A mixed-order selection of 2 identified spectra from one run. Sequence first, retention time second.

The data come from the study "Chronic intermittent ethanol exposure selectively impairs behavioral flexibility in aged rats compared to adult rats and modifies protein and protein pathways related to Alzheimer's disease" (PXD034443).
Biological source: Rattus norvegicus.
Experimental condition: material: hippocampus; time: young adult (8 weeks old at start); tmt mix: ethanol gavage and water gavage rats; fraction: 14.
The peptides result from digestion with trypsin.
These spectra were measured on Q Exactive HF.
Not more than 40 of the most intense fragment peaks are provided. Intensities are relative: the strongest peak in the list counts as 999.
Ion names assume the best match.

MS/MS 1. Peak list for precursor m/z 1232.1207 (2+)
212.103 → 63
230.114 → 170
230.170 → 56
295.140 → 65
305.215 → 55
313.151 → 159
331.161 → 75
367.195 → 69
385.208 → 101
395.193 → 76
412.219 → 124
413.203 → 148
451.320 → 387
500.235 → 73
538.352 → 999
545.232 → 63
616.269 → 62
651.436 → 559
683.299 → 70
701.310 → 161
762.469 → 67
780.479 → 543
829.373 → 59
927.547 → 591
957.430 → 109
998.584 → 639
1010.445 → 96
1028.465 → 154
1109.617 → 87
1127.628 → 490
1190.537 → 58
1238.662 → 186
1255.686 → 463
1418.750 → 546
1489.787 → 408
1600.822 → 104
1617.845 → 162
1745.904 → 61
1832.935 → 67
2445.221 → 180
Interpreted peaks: 451.320 = y1 | 538.352 = y2 | 651.436 = y3 | 780.479 = y4 | 927.547 = y5 | 998.584 = y6 | 1127.628 = y7 | 1255.686 = y8 | 1418.750 = y9 | 1489.787 = y10 | 1617.845 = y11 | 1745.904 = y12 | 1832.935 = y13 | 230.114 = b2 | 331.161 = b3 | 762.469 = y4-H2O | 1109.617 = y7-H2O | 1238.662 = y8-NH3 | 1600.822 = y11-NH3 | 212.103 = b2-H2O | 313.151 = b3-H2O | 412.219 = b4-H2O | 413.203 = b4-NH3 | 500.235 = b5-NH3 | 701.310 = b7-NH3 | 829.373 = b8-NH3 | 957.430 = b9-NH3 | 1028.465 = b10-NH3 | 1190.537 = b11-H2O | 305.215 = tag ion
Likeliest peptide: QTTVSNSQQAYQEAFEISK[TMTpro] (almost certain)
Retention time: 63.9 min

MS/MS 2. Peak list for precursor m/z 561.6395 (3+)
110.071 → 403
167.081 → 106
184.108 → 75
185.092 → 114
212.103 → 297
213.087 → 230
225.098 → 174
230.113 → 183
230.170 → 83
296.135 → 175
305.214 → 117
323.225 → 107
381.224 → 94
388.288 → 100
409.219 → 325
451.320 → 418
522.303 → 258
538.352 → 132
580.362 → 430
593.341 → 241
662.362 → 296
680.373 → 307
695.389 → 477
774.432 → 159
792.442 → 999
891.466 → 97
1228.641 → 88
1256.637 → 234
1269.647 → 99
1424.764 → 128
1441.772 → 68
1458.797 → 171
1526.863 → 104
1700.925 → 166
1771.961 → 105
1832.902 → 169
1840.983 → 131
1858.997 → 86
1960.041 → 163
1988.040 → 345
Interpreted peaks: 451.320 = y1 | 580.362 = y2 | 695.389 = y3 | 792.442 = y4 | 225.098 = b2 | 296.135 = b3 | 409.219 = b4 | 522.303 = b5 | 593.341 = b6 | 680.373 = b7 | 891.466 = b9 | 774.432 = y4-H2O | 662.362 = b7-H2O | 381.224 = a4 | 167.081 = int(SP-H2O) | 184.108 = int(PN-CO) | 185.092 = int(SP) | 212.103 = int(PN) | 213.087 = int(PD) | 110.071 = imm. H | 305.214 = tag ion
Likeliest peptide: HSAILASPNPDEK[TMTpro] (almost certain)
Retention time: 34.5 min